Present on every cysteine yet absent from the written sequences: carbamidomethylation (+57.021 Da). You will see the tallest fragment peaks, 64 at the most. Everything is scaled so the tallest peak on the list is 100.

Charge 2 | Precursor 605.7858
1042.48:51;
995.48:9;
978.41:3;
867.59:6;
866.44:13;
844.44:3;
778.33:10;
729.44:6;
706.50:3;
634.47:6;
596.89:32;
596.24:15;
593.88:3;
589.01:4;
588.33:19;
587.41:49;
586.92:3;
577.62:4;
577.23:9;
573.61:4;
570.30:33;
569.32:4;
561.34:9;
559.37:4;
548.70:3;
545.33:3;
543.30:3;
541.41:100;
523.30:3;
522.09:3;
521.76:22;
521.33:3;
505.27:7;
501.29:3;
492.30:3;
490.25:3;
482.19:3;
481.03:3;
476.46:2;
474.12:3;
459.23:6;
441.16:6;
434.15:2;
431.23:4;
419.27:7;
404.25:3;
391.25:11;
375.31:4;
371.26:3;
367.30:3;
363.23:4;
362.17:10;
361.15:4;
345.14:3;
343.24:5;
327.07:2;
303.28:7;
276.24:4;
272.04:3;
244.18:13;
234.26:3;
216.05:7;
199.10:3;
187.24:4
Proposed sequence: APPTDNNPAADK (secure)
Mods: none
Elemental formula: C50H79N15O20
Monoisotopic mass: 1209.5626 Da
Mass error: -4.6 ppm
Backbone bonds with an ion: 7 of 11
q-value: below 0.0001
Source protein: NAD(+) ADP-ribosyltransferase (AB1Y20_005782, A0AB34J1Z4)
Marked peaks: y(10) (1042.48), y(11)++ (570.30), parent-H2O++ (596.89), y(10)++ (521.76), b(6) (596.24), y(2)-H2O (244.18), y(11)-H2O++ (561.34), y(7) (729.44), y(8) (844.44), y(5) (501.29), b(4) (367.30), y(4) (404.25)

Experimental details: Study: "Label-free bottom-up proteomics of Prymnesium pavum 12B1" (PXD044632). Biological source: Prymnesium parvum. Recorded for this sample: strain: 12B1; material: lyophilized cell pellet; extract: tryptic peptides (urea/SDS lysate). Digestion of the proteins employed trypsin. The peptide ions were fragmented by CID; the mass spectrometer was Orbitrap Fusion. Fragment tolerance: 0.5 m/z.